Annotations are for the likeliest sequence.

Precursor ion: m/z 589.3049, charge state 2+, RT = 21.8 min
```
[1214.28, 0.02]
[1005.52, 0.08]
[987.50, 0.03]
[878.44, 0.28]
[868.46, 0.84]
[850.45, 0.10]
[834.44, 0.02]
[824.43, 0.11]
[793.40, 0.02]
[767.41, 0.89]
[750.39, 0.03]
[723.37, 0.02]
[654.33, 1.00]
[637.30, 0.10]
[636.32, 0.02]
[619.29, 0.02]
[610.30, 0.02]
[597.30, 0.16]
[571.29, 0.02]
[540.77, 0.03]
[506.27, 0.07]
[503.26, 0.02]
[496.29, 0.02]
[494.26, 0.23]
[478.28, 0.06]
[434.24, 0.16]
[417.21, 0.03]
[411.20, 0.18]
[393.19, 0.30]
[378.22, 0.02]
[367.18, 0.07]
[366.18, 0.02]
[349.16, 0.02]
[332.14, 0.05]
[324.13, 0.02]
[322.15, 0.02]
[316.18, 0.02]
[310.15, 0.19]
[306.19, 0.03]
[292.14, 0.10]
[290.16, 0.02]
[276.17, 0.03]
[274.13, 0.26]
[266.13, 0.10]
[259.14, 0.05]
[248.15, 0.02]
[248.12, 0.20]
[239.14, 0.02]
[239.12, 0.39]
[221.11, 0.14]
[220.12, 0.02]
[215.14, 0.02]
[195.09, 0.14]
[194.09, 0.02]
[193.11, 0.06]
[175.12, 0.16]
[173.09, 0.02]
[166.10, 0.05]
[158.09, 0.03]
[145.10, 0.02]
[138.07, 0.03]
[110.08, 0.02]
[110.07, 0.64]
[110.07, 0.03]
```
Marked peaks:
175.12	y1
276.17	y2
434.24	y4
597.30	y5
654.33	y6
767.41	y7
868.46	y8
1005.52	y9
503.26	y9^2
173.09	b2
310.15	b3
411.20	b4
158.09	y1-17
259.14	y2-17
417.21	y4-17
636.32	y6-18
637.30	y6-17
850.45	y8-18
987.50	y9-18
494.26	y9-18^2
292.14	b3-18
393.19	b4-18
506.27	b5-18
145.10	a2
215.14	int(TI)
221.11	int(TH-18)
239.12	int(TH)
110.07	immonium H
Ranked matches:
* ATHTIGYGTTR: very strong, 99%
Precursor error: +5.5 ppm
Matched intensity: 76%
From protein: Leucine-rich repeat transmembrane protein FLRT1 (FLRT1, Q9NZU1)
Protein's organism: Homo sapiens
Neutral mass: 1176.595 Da
Order not fixed by the main ion series: A1-T2, G8-T9

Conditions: Sample organism: Homo sapiens. enzyme=trypsin. Fragmented by HCD.